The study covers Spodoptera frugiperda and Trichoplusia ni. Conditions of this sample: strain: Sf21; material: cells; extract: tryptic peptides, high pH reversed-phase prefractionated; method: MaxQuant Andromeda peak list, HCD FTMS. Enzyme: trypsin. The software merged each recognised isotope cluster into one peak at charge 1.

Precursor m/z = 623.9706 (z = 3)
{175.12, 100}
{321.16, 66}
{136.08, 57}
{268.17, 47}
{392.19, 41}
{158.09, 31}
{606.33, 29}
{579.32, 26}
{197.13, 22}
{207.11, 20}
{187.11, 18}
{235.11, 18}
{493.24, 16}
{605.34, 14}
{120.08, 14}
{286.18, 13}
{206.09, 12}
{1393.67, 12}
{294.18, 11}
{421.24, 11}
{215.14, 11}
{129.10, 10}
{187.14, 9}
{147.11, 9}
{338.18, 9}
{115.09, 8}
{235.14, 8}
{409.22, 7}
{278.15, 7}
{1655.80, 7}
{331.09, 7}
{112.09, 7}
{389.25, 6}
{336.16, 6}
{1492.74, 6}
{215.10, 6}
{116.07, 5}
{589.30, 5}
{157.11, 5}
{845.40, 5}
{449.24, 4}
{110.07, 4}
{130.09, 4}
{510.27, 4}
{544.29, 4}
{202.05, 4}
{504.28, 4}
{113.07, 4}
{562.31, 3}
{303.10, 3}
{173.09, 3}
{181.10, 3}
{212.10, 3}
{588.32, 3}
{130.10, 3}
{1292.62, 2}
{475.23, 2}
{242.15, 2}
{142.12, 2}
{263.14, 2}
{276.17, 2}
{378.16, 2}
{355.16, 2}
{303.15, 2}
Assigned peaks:
- 175.12: y1
- 276.17: y2
- 389.25: y3
- 504.28: y4
- 845.40: y7
- 1292.62: y11
- 1393.67: y12
- 1492.74: y13
- 1655.80: y14
- 215.10: b2
- 378.16: b3
- 157.11: y1-H2O
- 158.09: y1-NH3
- 187.11: a2
- 336.16: internal TSF
- 112.09: R-NH3 immonium
- 120.08: F immonium
- 136.08: Y immonium
Leading candidate: DVYVTSFGRPEDDITR
Probability correct: 0.99
Mods: none | Monoisotopic mass: 1868.8905 Da | Bond coverage: 9 of 15 | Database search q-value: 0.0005 | Stretches of unproven order: D1-V2, S6-R9, P10-D12